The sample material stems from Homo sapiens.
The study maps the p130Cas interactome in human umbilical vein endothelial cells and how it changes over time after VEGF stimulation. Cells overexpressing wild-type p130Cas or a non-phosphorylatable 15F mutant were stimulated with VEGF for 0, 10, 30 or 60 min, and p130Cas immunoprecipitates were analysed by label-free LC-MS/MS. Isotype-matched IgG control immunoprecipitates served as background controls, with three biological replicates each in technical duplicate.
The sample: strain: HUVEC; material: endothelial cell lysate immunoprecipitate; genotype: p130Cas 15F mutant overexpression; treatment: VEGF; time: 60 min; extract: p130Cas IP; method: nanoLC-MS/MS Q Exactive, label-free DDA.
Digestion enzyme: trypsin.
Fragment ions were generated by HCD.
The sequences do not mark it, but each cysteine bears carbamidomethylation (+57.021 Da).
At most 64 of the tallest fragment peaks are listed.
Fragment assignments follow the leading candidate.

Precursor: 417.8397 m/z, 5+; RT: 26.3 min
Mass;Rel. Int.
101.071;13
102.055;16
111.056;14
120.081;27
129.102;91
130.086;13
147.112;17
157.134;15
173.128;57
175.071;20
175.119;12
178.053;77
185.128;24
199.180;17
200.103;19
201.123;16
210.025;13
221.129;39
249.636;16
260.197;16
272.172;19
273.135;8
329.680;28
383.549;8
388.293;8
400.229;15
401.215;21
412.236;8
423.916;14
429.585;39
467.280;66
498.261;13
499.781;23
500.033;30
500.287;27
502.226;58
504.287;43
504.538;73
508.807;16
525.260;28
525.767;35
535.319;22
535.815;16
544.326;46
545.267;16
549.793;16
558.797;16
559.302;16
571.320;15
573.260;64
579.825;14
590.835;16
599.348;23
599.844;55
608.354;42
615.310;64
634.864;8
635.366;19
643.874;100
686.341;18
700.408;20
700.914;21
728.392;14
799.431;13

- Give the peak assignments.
  imm(Q): 101.071
imm(E): 102.055
y1-H2O: 129.102
y1-NH3: 130.086
y1: 147.112
y2: 260.197
y3: 388.293
y11³⁺: 429.585
y12³⁺: 467.280
int SREE: 502.226
y8²⁺: 508.807
y9-H2O²⁺: 535.319
y9-NH3²⁺: 535.815
y9²⁺: 544.326
a5: 545.267
b5: 573.260
y10-H2O²⁺: 599.348
y10-NH3²⁺: 599.844
y10²⁺: 608.354
y11-H2O²⁺: 634.864
y11-NH3²⁺: 635.366
y11²⁺: 643.874
b6: 686.341
b7: 799.431

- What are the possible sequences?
  ASREEILAQAKENEKKLK
P(correct): 99%

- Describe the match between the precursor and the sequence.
  Against the calculated m/z of 417.8391, the error is +1.5 ppm.

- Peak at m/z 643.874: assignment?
  m/z 643.874 is assigned as y11²⁺, that is, the last 11 residues (AQAKENEKKLK), charge 2+.

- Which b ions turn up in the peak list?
  b5, b6 and b7.

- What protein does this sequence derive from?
  Myosin-9 (MYH9, P35579), residues 1659 to 1676.